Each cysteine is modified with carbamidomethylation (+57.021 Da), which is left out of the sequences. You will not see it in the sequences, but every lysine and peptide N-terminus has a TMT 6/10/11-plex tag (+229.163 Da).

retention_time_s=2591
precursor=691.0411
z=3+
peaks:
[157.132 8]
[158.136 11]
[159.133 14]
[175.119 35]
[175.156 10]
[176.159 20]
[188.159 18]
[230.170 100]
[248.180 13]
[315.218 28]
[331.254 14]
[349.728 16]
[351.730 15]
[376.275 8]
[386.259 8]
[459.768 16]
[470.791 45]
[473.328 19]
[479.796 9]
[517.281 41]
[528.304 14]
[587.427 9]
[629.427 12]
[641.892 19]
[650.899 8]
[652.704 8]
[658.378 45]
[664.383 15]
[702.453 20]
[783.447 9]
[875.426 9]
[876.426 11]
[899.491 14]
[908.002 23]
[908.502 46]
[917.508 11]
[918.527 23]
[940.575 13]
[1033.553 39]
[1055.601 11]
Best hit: KDTDDIES[Phospho]PKR [0.99]
Precursor mass error: +2.3 ppm | Bonds covered: 6 of 10 | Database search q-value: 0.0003 | From protein: LIM and calponin homology domains-containing protein 1 (LIMCH1, Q9UPQ0) | Protein's organism: Homo sapiens | Neutral mass: 2070.101 Da
Peak annotations: cleaved tag 230.170; y6-98^2+ 470.791; prec-98^3+ 658.378; b5^2+ 517.281; b5 1033.553; y1 175.119; y3^2+ 315.218; b4 918.527; b2 702.453; y4-98^2+ 349.728; b4^2+ 459.768; b2^2+ 351.730; y7-98^2+ 528.304; y6-98 940.575; y3 629.427; y7-98 1055.601; b1 587.427

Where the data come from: Sample origin: Homo sapiens. The sample: strain: KKU-100; material: biliary tract cancer cells; extract: IMAC phosphopeptide enrichment. Protein digestion was performed with trypsin. Tandem mass spectra were obtained on Q Exactive.